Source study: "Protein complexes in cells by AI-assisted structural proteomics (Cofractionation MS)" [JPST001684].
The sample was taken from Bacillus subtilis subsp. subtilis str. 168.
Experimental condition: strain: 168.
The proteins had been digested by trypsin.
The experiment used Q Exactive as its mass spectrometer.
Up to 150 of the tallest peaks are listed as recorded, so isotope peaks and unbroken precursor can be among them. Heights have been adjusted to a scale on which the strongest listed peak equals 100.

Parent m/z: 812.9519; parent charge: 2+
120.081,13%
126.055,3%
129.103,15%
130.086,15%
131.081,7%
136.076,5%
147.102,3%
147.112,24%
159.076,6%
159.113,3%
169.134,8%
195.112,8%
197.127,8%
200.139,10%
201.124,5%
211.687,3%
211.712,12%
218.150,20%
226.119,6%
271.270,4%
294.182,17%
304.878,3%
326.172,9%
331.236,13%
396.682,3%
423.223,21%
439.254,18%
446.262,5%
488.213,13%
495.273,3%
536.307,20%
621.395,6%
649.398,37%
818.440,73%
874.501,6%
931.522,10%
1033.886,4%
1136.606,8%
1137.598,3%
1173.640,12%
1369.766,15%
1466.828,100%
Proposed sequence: SAPPVELIPQFDLAK
Reliability: 0.99
PTMs: none
Intensity explained: 82%
Backbone bonds with an ion: 9 of 14
Protein's organism: Bacillus subtilis
Precursor neutral mass: 1623.889 Da
Order not shown by the fragments: S1-A2, P4-V5, E6-L7, P9-F11
Fragment assignments: imm. F (120.08), y1-H2O (129.10), y1-NH3 (130.09), a2 (131.08), y1 (147.11), b2 (159.08), PV-CO internal (169.13), PP internal (195.11), PV internal (197.13), y2-H2O (200.14), y2-NH3 (201.12), y2 (218.15), PQ internal (226.12), PPV internal (294.18), PVE internal (326.17), y3 (331.24), PPVE internal (423.22), PVEL internal (439.25), y4 (446.26), PQFD internal (488.21), PPVEL internal (536.31), y7 (818.44), y8 (931.52), y10 (1173.64), y12 (1369.77), y13 (1466.83)